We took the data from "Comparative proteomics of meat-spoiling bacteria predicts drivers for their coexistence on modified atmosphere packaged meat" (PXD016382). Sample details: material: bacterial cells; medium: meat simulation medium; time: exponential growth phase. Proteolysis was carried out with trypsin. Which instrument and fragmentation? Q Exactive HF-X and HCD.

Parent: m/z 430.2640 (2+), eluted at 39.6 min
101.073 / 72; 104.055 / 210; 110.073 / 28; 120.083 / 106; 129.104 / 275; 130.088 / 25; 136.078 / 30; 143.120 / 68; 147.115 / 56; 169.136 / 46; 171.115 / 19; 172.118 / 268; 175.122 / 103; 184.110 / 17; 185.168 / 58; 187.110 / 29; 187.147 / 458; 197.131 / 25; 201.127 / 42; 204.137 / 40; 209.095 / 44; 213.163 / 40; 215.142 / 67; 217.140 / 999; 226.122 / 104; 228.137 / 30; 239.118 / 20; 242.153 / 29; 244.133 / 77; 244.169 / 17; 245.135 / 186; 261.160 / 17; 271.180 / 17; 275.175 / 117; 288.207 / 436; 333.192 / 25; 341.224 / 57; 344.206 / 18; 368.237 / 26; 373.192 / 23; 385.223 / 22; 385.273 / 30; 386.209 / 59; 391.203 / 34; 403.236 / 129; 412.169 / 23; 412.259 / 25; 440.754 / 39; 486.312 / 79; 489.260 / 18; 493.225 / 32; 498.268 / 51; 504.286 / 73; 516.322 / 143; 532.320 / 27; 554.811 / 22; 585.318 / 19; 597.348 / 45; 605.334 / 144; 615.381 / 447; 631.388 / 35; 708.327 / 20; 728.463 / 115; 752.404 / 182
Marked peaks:
- 217.140: a2
- 129.104: y1-H2O
- 104.055: imm(M)
- 245.135: b2
- 516.322: y5
- 403.236: y4
- 275.175: y3
- 101.073: imm(Q)
- 386.209: y4-NH3
- 185.168: int(IV-CO)
- 341.224: int(VLQ)
- 147.115: y1
- 204.137: y2
- 213.163: int(IV)
- 242.153: int(LQ)
- 187.110: y2-NH3
- 412.259: int(VLQA)
- 130.088: y1-NH3
- 385.223: y4-H2O
- 344.206: b3
Candidate: MIVLQAGK
Confidence: 99%
Other possibilities: none found
Molecular formula: C38H70N10O10S | Theoretical neutral mass: 858.4997 Da | Matched intensity: 42% | Backbone bonds with an ion: 6 of 7 | Neutral mass: 858.513 Da